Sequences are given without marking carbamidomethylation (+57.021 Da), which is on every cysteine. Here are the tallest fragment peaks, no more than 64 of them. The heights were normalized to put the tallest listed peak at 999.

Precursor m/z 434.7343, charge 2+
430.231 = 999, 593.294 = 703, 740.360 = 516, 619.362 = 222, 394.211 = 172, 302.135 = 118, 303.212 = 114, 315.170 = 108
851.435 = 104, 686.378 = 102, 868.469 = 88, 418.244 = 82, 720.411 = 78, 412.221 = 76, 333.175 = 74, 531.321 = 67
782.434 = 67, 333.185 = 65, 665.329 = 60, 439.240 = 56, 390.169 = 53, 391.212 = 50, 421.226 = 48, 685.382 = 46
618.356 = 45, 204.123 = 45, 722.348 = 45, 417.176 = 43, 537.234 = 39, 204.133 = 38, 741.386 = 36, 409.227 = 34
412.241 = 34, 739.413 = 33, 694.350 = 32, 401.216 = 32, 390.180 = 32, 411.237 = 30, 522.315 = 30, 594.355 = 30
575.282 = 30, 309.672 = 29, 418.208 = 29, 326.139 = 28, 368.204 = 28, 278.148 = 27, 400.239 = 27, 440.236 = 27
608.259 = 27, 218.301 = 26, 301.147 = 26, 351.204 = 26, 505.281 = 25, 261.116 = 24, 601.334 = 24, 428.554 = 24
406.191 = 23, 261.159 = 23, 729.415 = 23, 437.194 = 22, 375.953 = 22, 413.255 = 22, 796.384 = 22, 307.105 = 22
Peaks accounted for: [(430.231, "y4"), (593.294, "y5"), (740.360, "y6"), (315.170, "y3-H2O"), (412.221, "y4-H2O"), (333.175, "y3"), (665.329, "b5"), (439.240, "b3"), (390.169, "internal-YPE"), (421.226, "b3-H2O"), (722.348, "b6"), (537.234, "internal-FYPE"), (204.133, "y2"), (411.237, "a3"), (575.282, "y5-H2O")]
Sequences that fit: {"KFYPEGK": 0.99}
Chemical formula: C42H61N9O11; Explained intensity: 55%; Bond coverage: 6 of 6; Precursor neutral mass: 867.454 Da; Order not fixed by the main ion series: none

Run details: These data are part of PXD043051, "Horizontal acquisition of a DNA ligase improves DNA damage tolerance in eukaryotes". Organism(s): Adineta vaga. Experimental condition: material: whole animal soluble protein extract. For digestion, trypsin was used. Data acquired on timsTOF Pro.